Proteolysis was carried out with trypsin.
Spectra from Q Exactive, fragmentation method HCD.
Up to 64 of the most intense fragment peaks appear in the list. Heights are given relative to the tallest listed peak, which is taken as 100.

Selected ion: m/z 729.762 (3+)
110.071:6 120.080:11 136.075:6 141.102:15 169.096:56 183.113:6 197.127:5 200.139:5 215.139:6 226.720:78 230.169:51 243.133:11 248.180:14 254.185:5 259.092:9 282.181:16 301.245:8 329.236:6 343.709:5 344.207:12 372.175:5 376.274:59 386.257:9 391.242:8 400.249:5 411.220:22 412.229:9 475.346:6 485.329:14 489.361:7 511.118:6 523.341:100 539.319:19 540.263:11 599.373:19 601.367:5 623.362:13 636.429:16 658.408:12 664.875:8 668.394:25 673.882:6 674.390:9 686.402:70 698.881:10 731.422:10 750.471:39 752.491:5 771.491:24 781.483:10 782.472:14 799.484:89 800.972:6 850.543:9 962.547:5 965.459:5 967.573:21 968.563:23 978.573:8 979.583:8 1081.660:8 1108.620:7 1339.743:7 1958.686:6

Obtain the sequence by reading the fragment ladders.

Charge 3+ and m/z 729.762 put the neutral mass of the precursor at 2186.264 Da.

Take water plus a proton (19.018) as the start and read the y series from the C-terminus:
y1 376.274: +357.256 = K(+229.16)
y2 523.341: +147.067 = F
y3 636.429: +113.088 = L/I
y4 750.471: +114.042 = N
y6 978.573: +228.102 = a mass that would fit D + L/I, or E + V, or M + P, or N + N
Last y ion to MH+: 1208.70 = a gap (residues unknown)

b series, reading in from the N-terminus, initial value a proton (1.007):
b1 329.236: +328.229 = V with the terminal +229.16
b2 386.257: +57.021 = G
b3 485.329: +99.072 = V
b4 599.373: +114.044 = N
b5 686.402: +87.029 = S
b6 799.484: +113.082 = L/I
b8 967.573: +168.089 = a mass that would fit A + P

Across the two ladders, b 967.573 to the complement of y 978.573: 242.13 = a mass that would fit E + L/I

Combined: [+229.1629]-VGVNSL[gap 168.089][gap 242.13][gap 228.102]NLFK[+229.1629]. These steps give only the mass of each gap. Leu and Ile weigh the same, so both are written L.

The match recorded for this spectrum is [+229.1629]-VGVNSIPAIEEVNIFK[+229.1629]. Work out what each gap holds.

168.089 Da is PA, whose residues add up to 168.090.
242.13 Da is IE, whose residues add up to 242.127.
228.102 Da is EV, whose residues add up to 228.111.
The peptide's calculated mass is 2186.272 Da.

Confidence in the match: 0.99
Fragment assignments:
| m/z | ion |
|---|---|
| 120.08 | imm F |
| 141.10 | int(PA-CO) |
| 169.10 | int(PA) |
| 215.14 | int(IE-CO) |
| 230.17 | cleaved tag |
| 243.13 | int(IE) |
| 259.09 | int(EE) |
| 282.18 | int(IPA) |
| 301.25 | a(1) |
| 329.24 | b(1) |
| 372.18 | int(IEE) |
| 376.27 | y(1) |
| 386.26 | b(2) |
| 411.22 | int(PAIE) |
| 412.23 | int(PAIE) M+1 |
| 485.33 | b(3) |
| 523.34 | y(2) |
| 540.26 | int(PAIEE) |
| 599.37 | b(4) |
| 636.43 | y(3) |
| 658.41 | a(5) |
| 668.39 | b(5)-H2O |
| 686.40 | b(5) |
| 750.47 | y(4) |
| 771.49 | a(6) |
| 781.48 | b(6)-H2O |
| 782.47 | b(6)-NH3 |
| 799.48 | b(6) |
| 967.57 | b(8) |
| 968.56 | b(8) M+1 |
| 978.57 | y(6) |
| 979.58 | y(6) M+1 |